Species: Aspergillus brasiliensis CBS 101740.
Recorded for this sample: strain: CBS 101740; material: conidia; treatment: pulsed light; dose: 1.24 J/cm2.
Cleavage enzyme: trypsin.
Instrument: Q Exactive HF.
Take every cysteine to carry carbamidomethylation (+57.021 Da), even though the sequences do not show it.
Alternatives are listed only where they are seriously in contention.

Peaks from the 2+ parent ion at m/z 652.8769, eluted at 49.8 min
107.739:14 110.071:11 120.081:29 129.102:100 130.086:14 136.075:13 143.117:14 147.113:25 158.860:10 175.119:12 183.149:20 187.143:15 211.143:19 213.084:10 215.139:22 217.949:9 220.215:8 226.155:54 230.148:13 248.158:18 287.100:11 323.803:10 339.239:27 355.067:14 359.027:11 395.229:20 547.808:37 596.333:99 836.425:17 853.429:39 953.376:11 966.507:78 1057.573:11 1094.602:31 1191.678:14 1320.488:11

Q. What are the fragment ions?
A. {"imm. F": 120.081, "y1-H2O": 129.102, "y1-NH3": 130.086, "y1": 147.113, "a2": 183.149, "internal TL-CO": 187.143, "b2": 211.143, "internal TL": 215.139, "internal PK": 226.155, "y2-H2O": 230.148, "y2": 248.158, "b3": 339.239, "y3": 395.229, "y9++": 547.808, "y10++": 596.333, "y7": 853.429, "y8": 966.507, "b9": 1057.573, "y9": 1094.602, "y10": 1191.678}

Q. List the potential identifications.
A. IPKLETLDFTK
Match confidence: 0.99
Other candidates: none

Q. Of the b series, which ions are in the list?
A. b2, b3 and b9.